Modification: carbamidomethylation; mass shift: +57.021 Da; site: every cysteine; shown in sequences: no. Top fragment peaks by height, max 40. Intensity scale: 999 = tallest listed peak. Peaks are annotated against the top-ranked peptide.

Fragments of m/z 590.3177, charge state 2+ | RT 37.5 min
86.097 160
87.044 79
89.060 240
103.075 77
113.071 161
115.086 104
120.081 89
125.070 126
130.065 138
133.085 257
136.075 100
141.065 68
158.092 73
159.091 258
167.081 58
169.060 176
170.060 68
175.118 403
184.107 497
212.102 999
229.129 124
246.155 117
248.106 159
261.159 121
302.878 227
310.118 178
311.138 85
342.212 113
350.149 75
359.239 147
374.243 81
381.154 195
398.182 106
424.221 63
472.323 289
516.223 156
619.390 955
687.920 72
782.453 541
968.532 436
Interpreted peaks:
175.118,y(1)+ +R
246.155,y(2)+ +A
359.239,y(3)+ +L
472.323,y(4)+ +L
619.390,y(5)+ +F
782.453,y(6)+ +Y
968.532,y(7)+ +W
212.102,b(2)+ +[+26.0157]-AN
398.182,b(3)+ +W
158.092,y(1)-NH3+
229.129,y(2)-NH3+
342.212,y(3)-NH3+
381.154,b(3)-NH3+
184.107,a(2)+
261.159,FL internal
311.138,YF internal
350.149,WY internal
374.243,FLL internal
424.221,YFL internal
86.097,imm L/I
120.081,imm F
136.075,imm Y
159.091,imm W
Match: [+26.0157]-ANWYFLLAR (fairly confident, 85%)
PTMs: an acetaldehyde adduct on the N-terminus | Error: -2.4 ppm | Matched intensity: 72% | Bond coverage: 7 of 8 | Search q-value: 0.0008 | Source protein: Medium-chain specific acyl-CoA dehydrogenase, mitochondrial (Acadm, P45952) | Protein positions: 198-206

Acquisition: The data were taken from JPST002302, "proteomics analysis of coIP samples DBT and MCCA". Sample species: Mus musculus. Conditions of this sample: genotype: wild type; treatment: IgG control pull-down. Digestion was done with trypsin. MS instrument: Q Exactive | fragmentation: HCD.